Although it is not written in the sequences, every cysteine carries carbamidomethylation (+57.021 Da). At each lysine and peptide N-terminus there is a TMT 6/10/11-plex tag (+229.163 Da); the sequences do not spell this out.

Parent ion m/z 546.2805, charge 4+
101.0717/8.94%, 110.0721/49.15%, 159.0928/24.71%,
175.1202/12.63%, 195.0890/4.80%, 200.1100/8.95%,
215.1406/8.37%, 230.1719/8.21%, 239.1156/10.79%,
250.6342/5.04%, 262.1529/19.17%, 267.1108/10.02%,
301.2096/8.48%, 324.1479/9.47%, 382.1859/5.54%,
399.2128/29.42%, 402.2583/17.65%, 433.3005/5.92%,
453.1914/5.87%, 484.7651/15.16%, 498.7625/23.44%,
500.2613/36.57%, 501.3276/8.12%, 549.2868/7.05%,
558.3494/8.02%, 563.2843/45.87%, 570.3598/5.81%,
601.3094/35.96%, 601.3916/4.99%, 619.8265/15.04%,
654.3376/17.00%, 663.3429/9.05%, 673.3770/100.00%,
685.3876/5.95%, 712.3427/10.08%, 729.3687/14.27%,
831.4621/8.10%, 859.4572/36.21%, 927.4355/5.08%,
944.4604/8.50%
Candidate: ATVGDWHELSQQTTHSR (99%)
Chemical formula: C90[13C]4H145N28[15N]O31; Calculated monoisotopic mass: 2181.0766 Da; Mass error: +7.5 ppm; Matched intensity: 91%; Bonds covered: 16 of 16; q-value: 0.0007; Measured neutral mass: 2181.093 Da; Order not fixed by the main ion series: none
Labelled peaks:
- b5, 673.38
- immonium H, 110.07
- b8^2, 563.28
- y4, 500.26
- b6, 859.46
- y5, 601.31
- y3, 399.21
- immonium W, 159.09
- b7^2, 498.76
- y2, 262.15
- b2, 402.26
- b10-H2O^2, 654.34
- b9^2, 619.83
- y6, 729.37
- y1, 175.12
- int TH, 239.12
- y6-NH3, 712.34
- int HE, 267.11
- int WH, 324.15
- b10^2, 663.34
- y3^2, 200.11
- immonium Q, 101.07
- y8, 944.46
- b1, 301.21
- tag ion, 230.17
- b3, 501.33
- a6, 831.46
- b4, 558.35
- int WHE, 453.19
- y3-NH3, 382.19
- y8-NH3, 927.44
- y4^2, 250.63

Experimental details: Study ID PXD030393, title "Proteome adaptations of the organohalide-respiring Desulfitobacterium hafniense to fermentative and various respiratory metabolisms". Source species: Desulfitobacterium hafniense DCB-2. Desulfitobacterium hafniense strain DCB-2 was grown in six conditions (pyruvate fermentation and five respiratory combinations of electron donors: pyruvate, lactate, H2; and acceptors: fumarate, the organohalide 3-chloro-4-hydroxyphenylacetate) to identify proteins linked to each energy metabolism. Triplicate cultures (18 samples) were split over two TMT10plex sets with a pooled bridge channel, each set fractionated into 12 OFF-Gel fractions. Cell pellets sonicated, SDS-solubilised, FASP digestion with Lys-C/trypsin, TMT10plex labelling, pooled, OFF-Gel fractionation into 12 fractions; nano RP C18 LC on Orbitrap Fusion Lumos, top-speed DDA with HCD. Sample conditions: strain: DCB-2; material: cells; extract: OFF-Gel peptide fraction; fraction: 08. Cleaved with trypsin. Acquisition details: instrument Orbitrap Fusion Lumos, fragmentation HCD.